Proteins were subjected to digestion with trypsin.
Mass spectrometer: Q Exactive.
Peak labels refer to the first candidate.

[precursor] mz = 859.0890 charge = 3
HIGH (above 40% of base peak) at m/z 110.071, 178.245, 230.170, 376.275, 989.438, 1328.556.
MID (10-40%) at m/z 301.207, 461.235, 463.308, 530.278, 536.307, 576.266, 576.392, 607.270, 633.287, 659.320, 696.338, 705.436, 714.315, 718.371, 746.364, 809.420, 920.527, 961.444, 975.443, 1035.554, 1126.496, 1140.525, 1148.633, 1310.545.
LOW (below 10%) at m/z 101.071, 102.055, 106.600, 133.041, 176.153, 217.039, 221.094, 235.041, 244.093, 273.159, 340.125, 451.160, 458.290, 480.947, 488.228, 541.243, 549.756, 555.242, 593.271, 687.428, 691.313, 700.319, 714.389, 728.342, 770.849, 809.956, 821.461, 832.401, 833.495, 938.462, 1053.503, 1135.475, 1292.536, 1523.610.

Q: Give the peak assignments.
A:
101.071 → imm. Q
102.055 → imm. E
110.071 → imm. H
230.170 → cleaved tag
244.093 → internal-NE
301.207 → b1
340.125 → internal-HSD
376.275 → y1
463.308 → y2
530.278 → b3
555.242 → b8-NH3^2
576.392 → y3
607.270 → b9^2
659.320 → b4
687.428 → y4-H2O
705.436 → y4
714.315 → b11^2
728.342 → b5-H2O
833.495 → y5
920.527 → y6
961.444 → a7
989.438 → b7
1035.554 → y7
1126.496 → b8
1148.633 → y8
1310.545 → b10-H2O
1328.556 → b10

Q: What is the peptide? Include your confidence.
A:
* (tmt)-ANDESNEHSDVIDSQELSK(tmt) | 0.99

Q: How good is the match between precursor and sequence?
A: The expected m/z is 859.0890, making the error 0.0 ppm.

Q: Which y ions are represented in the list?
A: y1, y2, y3, y4, y5, y6, y7 and y8.

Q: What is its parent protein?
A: Osteopontin (SPP1, P10451), residues 250 to 268.